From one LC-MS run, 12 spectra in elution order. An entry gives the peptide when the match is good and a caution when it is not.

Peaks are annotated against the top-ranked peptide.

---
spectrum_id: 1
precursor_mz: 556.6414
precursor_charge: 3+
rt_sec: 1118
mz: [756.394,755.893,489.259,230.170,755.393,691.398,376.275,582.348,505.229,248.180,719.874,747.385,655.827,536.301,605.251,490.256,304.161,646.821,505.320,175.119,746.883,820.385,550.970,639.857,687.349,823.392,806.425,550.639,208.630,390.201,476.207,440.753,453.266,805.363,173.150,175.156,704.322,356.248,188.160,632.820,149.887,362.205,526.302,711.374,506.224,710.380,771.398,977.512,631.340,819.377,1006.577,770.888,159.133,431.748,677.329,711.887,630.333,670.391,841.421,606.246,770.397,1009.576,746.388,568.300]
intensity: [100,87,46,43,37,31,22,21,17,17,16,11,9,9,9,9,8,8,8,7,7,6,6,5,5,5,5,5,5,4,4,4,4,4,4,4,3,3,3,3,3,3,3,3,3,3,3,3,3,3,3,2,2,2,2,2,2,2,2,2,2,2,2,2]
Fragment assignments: 376.275 -> y1; 505.320 -> y2; 691.398 -> y3; 806.425 -> y4; 582.348 -> y5^2; 639.857 -> y6^2; 390.201 -> b1; 505.229 -> b2; 431.748 -> b3^2; 977.512 -> b4; 489.259 -> b4^2; 646.821 -> b6^2; 631.340 -> y6-NH3^2; 362.205 -> a1; 550.639 -> precursor-H2O^3; 550.970 -> precursor-NH3^3; 230.170 -> whole tag
Ranking:
- [TMT6plex]-C[Carbamidomethyl]DK[TMT6plex]DWEK[TMT6plex] (99%)

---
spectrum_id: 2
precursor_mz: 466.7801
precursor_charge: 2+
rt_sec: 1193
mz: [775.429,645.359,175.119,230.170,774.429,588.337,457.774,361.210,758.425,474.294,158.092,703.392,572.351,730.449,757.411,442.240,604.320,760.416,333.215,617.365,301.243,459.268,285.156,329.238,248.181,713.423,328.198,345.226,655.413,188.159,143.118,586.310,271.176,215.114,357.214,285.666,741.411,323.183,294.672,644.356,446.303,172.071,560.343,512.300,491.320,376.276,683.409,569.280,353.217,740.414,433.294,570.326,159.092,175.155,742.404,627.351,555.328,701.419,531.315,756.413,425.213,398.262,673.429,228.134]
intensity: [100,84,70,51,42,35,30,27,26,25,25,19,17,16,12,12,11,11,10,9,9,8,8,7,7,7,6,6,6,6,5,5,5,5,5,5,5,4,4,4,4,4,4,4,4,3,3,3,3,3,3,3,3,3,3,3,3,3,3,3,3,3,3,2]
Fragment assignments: 175.119 -> y1; 345.226 -> y3; 459.268 -> y5; 572.351 -> y6; 361.210 -> b1; 474.294 -> b2; 531.315 -> b3; 588.337 -> b4; 158.092 -> y1-NH3; 328.198 -> y3-NH3; 442.240 -> y5-NH3; 555.328 -> y6-NH3; 570.326 -> b4-H2O; 333.215 -> a1; 446.303 -> a2; 560.343 -> a4; 457.774 -> precursor-H2O^2; 228.134 -> internal IGG; 285.156 -> internal GGVA; 230.170 -> whole tag
Ranking:
- [TMT6plex]-MIGGVAR (80%)
- [TMT6plex]-MGGLGIR (10%)

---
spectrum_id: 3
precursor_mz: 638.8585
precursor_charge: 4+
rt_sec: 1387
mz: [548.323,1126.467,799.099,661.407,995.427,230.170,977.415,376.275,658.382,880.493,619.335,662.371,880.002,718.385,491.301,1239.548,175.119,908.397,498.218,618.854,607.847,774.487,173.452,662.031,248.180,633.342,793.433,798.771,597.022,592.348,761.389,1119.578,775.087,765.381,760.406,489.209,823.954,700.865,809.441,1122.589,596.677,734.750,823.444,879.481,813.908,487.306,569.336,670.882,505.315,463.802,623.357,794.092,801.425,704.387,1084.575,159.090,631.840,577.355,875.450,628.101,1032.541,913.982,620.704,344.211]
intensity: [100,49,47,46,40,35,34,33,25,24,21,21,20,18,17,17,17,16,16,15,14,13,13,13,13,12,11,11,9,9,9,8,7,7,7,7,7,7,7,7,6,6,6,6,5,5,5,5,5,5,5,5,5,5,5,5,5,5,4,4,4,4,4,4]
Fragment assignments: 175.119 -> y1; 569.336 -> y5; 463.802 -> y6^2; 658.382 -> y9^2; 596.677 -> y11^3; 765.381 -> b4; 619.335 -> b6^2; 700.865 -> b7^2; 813.908 -> b9^2; 662.031 -> b10^3; 760.406 -> b13^3; 793.433 -> b14^3; 1032.541 -> b11-NH3^2; 230.170 -> whole tag; 662.371 -> b10^3 13C
Ranking:
- [TMT6plex]-LFC[Carbamidomethyl]DK[TMT6plex]DYPEK[TMT6plex]PPTVR (90%)

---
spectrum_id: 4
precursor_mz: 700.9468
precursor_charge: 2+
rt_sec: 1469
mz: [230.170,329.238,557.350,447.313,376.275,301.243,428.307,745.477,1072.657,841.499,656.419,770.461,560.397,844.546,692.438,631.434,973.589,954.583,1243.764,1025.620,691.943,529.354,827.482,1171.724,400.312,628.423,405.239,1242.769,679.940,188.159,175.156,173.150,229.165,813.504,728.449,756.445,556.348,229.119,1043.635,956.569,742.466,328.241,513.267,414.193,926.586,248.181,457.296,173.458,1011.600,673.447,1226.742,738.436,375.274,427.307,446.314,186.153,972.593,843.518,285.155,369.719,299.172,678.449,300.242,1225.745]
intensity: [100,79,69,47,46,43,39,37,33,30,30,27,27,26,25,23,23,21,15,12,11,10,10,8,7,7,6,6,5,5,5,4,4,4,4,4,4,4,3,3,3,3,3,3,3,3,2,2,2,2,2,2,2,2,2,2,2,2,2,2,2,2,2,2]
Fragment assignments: 376.275 -> y1; 447.313 -> y2; 560.397 -> y3; 631.434 -> y4; 745.477 -> y5; 844.546 -> y6; 973.589 -> y7; 1072.657 -> y8; 329.238 -> b1; 428.307 -> b2; 557.350 -> b3; 656.419 -> b4; 770.461 -> b5; 841.499 -> b6; 954.583 -> b7; 1025.620 -> b8; 728.449 -> y5-NH3; 956.569 -> y7-NH3; 301.243 -> a1; 400.312 -> a2; 529.354 -> a3; 628.423 -> a4; 742.466 -> a5; 813.504 -> a6; 926.586 -> a7; 691.943 -> precursor-H2O^2; 692.438 -> precursor-NH3^2; 229.119 -> internal VE; 285.155 -> internal VNA; 299.172 -> internal NAL; 230.170 -> whole tag
Ranking:
- [TMT6plex]-VVEVNALAK[TMT6plex] (99%)

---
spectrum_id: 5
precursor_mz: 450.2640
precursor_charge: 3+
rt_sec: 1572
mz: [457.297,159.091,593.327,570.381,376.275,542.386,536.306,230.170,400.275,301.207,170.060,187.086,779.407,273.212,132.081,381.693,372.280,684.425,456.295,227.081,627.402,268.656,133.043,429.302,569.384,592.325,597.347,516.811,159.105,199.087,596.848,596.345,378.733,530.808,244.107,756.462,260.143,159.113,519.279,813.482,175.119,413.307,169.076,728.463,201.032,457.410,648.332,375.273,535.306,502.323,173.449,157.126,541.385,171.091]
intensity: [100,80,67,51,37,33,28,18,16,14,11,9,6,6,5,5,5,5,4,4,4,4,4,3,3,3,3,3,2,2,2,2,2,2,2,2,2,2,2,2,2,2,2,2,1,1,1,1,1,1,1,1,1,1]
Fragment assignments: 376.275 -> y1; 536.306 -> y2; 268.656 -> y2^2; 593.327 -> y3; 779.407 -> y4; 301.207 -> b1; 400.275 -> b2; 457.297 -> b3; 570.381 -> b4; 756.462 -> b5; 813.482 -> b6; 519.279 -> y2-NH3; 260.143 -> y2-NH3^2; 381.693 -> y4-NH3^2; 273.212 -> a1; 372.280 -> a2; 429.302 -> a3; 542.386 -> a4; 728.463 -> a5; 244.107 -> internal WG; 133.043 -> immonium C(cam); 159.091 -> immonium W; 230.170 -> whole tag
Ranking:
- [TMT6plex]-AVGIWGC[Carbamidomethyl]K[TMT6plex] (99%)

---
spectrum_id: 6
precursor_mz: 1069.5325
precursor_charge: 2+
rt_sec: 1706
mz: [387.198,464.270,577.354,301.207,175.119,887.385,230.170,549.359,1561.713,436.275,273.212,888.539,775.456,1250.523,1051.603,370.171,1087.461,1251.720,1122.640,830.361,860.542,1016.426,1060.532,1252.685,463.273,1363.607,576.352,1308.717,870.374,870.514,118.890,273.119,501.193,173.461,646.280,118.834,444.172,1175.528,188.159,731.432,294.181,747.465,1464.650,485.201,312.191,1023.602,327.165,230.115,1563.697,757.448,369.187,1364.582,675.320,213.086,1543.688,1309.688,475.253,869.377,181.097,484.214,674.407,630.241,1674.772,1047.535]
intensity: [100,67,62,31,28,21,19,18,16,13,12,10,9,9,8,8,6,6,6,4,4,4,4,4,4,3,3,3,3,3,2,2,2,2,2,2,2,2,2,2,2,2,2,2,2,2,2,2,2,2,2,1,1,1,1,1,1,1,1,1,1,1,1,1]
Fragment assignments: 175.119 -> y1; 387.198 -> y3; 646.280 -> y6; 830.361 -> y8; 887.385 -> y9; 1016.426 -> y10; 1087.461 -> y11; 1250.523 -> y12; 1363.607 -> y13; 1464.650 -> y14; 1561.713 -> y15; 301.207 -> b1; 464.270 -> b2; 577.354 -> b3; 674.407 -> b4; 775.456 -> b5; 888.539 -> b6; 1051.603 -> b7; 1122.640 -> b8; 273.119 -> y2-NH3; 369.187 -> y3-H2O; 370.171 -> y3-NH3; 484.214 -> y4-H2O; 485.201 -> y4-NH3; 869.377 -> y9-H2O; 1543.688 -> y15-H2O; 757.448 -> b5-H2O; 273.212 -> a1; 436.275 -> a2; 549.359 -> a3; 860.542 -> a6; 1023.602 -> a7; 1060.532 -> precursor-H2O^2; 213.086 -> internal DP; 294.181 -> internal LPT-H2O; 312.191 -> internal LPT; 444.172 -> internal PSGSD; 475.253 -> internal YLPT; 230.170 -> whole tag
Ranking:
- [TMT6plex]-AYLPTLYAEGPSGSDPDR (99%)

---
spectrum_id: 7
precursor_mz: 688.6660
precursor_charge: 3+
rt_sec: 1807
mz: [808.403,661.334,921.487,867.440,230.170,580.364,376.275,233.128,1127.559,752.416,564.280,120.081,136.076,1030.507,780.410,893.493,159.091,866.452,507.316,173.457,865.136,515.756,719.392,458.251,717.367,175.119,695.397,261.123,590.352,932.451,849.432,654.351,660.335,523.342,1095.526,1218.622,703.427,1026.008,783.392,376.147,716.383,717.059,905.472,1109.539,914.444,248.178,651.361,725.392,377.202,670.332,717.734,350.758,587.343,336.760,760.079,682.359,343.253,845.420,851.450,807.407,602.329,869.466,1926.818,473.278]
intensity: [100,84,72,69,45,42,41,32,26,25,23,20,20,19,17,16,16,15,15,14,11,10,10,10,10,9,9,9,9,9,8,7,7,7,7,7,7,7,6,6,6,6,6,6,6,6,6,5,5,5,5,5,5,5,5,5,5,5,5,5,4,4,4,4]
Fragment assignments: 376.275 -> y1; 507.316 -> y2; 654.351 -> y3; 783.392 -> y4; 377.202 -> b1; 587.343 -> b3; 716.383 -> b4; 845.420 -> b5; 932.451 -> b6; 1095.526 -> b7; 590.352 -> y3-CH4SO; 719.392 -> y4-CH4SO; 905.472 -> y5-CH4SO; 523.342 -> b3-CH4SO; 914.444 -> b6-H2O; 136.076 -> immonium Y; 159.091 -> immonium W; 230.170 -> whole tag
Ranking:
- [TMT6plex]-M[Oxidation]PLEESYWEM[Oxidation]MK[TMT6plex] (90%)

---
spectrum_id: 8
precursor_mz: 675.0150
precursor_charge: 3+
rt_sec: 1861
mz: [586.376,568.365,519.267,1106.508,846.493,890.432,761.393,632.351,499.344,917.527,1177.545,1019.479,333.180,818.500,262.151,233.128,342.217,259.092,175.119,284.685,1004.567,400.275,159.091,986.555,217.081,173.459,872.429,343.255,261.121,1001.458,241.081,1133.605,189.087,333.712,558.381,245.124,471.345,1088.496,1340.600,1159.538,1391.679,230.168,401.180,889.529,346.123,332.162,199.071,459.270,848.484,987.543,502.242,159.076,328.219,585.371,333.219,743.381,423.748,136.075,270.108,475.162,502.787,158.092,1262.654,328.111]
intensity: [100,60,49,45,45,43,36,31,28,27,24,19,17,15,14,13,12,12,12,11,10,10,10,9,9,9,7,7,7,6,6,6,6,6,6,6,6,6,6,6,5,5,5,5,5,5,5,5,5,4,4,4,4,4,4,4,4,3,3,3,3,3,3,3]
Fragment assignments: 175.119 -> y1; 262.151 -> y2; 519.267 -> y4; 632.351 -> y5; 761.393 -> y6; 890.432 -> y7; 1019.479 -> y8; 1106.508 -> y9; 1177.545 -> y10; 1340.600 -> y11; 343.255 -> b1; 400.275 -> b2; 499.344 -> b3; 586.376 -> b4; 846.493 -> b6; 917.527 -> b7; 1004.567 -> b8; 1133.605 -> b9; 1262.654 -> b10; 1391.679 -> b11; 158.092 -> y1-NH3; 245.124 -> y2-NH3; 502.242 -> y4-NH3; 743.381 -> y6-H2O; 872.429 -> y7-H2O; 1001.458 -> y8-H2O; 1088.496 -> y9-H2O; 1159.538 -> y10-H2O; 568.365 -> b4-H2O; 986.555 -> b8-H2O; 471.345 -> a3; 558.381 -> a4; 818.500 -> a6; 889.529 -> a7; 159.076 -> internal AS; 189.087 -> internal SE-CO; 199.071 -> internal SE-H2O; 217.081 -> internal SE; 233.128 -> internal PY-CO; 241.081 -> internal EE-H2O; 259.092 -> internal EE; 261.121 -> internal PY; 328.111 -> internal SEE-H2O; 332.162 -> internal PYA; 346.123 -> internal SEE; 136.075 -> immonium Y; 159.091 -> immonium W; 230.168 -> whole tag
Ranking:
- [TMT6plex]-LGVSPYASEEEIWASR (99%)

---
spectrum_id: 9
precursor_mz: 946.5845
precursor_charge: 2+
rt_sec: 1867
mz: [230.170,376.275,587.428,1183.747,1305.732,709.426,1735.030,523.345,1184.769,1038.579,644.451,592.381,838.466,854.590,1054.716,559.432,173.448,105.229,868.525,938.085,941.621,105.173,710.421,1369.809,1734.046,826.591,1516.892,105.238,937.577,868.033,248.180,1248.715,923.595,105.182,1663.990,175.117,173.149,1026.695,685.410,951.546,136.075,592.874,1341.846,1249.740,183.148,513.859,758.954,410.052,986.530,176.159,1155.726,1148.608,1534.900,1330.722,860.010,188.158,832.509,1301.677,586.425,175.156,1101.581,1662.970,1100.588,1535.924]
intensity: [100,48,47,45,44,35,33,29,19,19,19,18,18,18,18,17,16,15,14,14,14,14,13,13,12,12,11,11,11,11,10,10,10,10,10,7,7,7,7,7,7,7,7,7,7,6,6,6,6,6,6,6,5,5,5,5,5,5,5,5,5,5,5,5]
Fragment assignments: 376.275 -> y1; 523.345 -> y2; 709.426 -> y3; 838.466 -> y4; 951.546 -> y5; 1038.579 -> y6; 1248.715 -> y8; 1305.732 -> y9; 587.428 -> b1; 644.451 -> b2; 854.590 -> b4; 941.621 -> b5; 1054.716 -> b6; 1183.747 -> b7; 592.381 -> b7^2; 1369.809 -> b8; 685.410 -> b8^2; 1516.892 -> b9; 758.954 -> b9^2; 923.595 -> b5-H2O; 559.432 -> a1; 826.591 -> a4; 937.577 -> precursor-H2O^2; 938.085 -> precursor-NH3^2; 230.170 -> whole tag
Ranking:
- [TMT6plex]-K[TMT6plex]GPISIEWFK[TMT6plex] (99%)

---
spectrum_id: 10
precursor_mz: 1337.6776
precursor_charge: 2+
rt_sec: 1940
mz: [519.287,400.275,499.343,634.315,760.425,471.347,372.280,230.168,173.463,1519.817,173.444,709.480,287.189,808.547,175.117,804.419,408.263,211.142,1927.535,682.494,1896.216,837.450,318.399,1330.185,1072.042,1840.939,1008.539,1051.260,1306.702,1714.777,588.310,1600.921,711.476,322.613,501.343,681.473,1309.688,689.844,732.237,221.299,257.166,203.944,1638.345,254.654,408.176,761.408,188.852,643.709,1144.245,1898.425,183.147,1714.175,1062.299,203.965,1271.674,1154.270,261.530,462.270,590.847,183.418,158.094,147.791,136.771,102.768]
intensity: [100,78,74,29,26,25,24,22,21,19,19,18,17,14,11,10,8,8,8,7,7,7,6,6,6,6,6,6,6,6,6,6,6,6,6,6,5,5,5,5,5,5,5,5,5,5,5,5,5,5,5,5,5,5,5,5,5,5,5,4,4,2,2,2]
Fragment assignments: 175.117 -> y1; 462.270 -> y4; 519.287 -> y5; 634.315 -> y6; 804.419 -> y8; 287.189 -> b1; 400.275 -> b2; 499.343 -> b3; 709.480 -> b5; 808.547 -> b6; 158.094 -> y1-NH3; 372.280 -> a2; 471.347 -> a3; 183.147 -> internal PL-CO; 211.142 -> internal PL; 230.168 -> whole tag
Ranking:
- [TMT6plex]-GLVPLVGSNNESWC[Carbamidomethyl]QGLDGLSSR (90%)

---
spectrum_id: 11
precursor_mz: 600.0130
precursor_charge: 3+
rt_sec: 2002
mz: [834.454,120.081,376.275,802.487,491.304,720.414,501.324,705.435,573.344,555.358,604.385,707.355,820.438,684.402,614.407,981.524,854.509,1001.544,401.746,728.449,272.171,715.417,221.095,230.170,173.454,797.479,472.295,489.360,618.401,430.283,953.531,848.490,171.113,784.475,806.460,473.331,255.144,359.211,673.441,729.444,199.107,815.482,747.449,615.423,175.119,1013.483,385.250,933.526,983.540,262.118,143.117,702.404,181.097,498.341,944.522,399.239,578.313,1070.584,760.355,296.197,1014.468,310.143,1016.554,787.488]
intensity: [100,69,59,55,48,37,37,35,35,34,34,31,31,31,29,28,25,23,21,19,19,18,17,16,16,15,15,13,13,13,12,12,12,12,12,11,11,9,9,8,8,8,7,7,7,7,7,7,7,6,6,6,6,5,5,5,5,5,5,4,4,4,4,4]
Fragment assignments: 175.119 -> y1; 272.171 -> y2; 385.250 -> y3; 498.341 -> y4; 555.358 -> y5; 684.402 -> y6; 797.479 -> y7; 854.509 -> y8; 983.540 -> y9; 1070.584 -> y10; 430.283 -> b2; 501.324 -> b3; 614.407 -> b4; 728.449 -> b5; 815.482 -> b6; 944.522 -> b7; 1001.544 -> b8; 255.144 -> y2-NH3; 473.331 -> a3; 787.488 -> a6; 230.170 -> whole tag
Ranking:
- [TMT6plex]-SLALNSEGLEGLIPR (99%)

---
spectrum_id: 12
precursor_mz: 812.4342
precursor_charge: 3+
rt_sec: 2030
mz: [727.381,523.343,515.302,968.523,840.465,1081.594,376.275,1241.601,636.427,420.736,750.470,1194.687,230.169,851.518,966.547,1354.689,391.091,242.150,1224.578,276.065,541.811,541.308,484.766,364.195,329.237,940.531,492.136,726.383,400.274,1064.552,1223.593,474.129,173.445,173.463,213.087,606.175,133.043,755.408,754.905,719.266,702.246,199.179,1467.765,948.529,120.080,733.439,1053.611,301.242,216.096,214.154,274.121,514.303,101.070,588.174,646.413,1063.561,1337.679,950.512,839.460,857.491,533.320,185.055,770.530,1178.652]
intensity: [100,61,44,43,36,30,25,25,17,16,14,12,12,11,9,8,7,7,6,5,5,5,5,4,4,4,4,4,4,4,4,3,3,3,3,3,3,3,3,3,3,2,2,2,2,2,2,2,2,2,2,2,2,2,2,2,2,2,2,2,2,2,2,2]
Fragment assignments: 376.275 -> y1; 523.343 -> y2; 636.427 -> y3; 750.470 -> y4; 851.518 -> y5; 966.547 -> y6; 1241.601 -> y8; 1354.689 -> y9; 1467.765 -> y10; 329.237 -> b1; 400.274 -> b2; 515.302 -> b3; 727.381 -> b5; 840.465 -> b6; 968.523 -> b7; 1194.687 -> b9; 733.439 -> y4-NH3; 948.529 -> y6-H2O; 1063.561 -> y7-H2O; 1064.552 -> y7-NH3; 1223.593 -> y8-H2O; 1224.578 -> y8-NH3; 950.512 -> b7-H2O; 301.242 -> a1; 940.531 -> a7; 213.087 -> internal DP; 214.154 -> internal IQ-CO; 216.096 -> internal TN; 242.150 -> internal IQ; 274.121 -> internal IC[Carbamidomethyl]; 276.065 -> internal C[Carbamidomethyl]D; 391.091 -> internal C[Carbamidomethyl]DD; 492.136 -> internal C[Carbamidomethyl]DDT; 101.070 -> immonium Q; 120.080 -> immonium F; 133.043 -> immonium C(cam); 230.169 -> whole tag
Ranking:
- [TMT6plex]-VADPDIQLIC[Carbamidomethyl]DDTNIFK[TMT6plex] (99%)

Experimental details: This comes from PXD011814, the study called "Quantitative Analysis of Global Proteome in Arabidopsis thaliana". Sampled organism(s): Arabidopsis thaliana. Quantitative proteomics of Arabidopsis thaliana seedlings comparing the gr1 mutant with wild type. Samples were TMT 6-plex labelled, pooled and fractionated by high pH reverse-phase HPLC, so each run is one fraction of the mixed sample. Liquid nitrogen grinding, urea lysis, TCA precipitation, trypsin digestion, TMT 6-plex labelling, high pH RP-HPLC into 18 fractions, nanoLC-MS/MS on Q Exactive with EASY-nLC 1000. Recorded for this sample: material: seedling. The enzyme used for digestion was trypsin. Acquired on Q Exactive with HCD.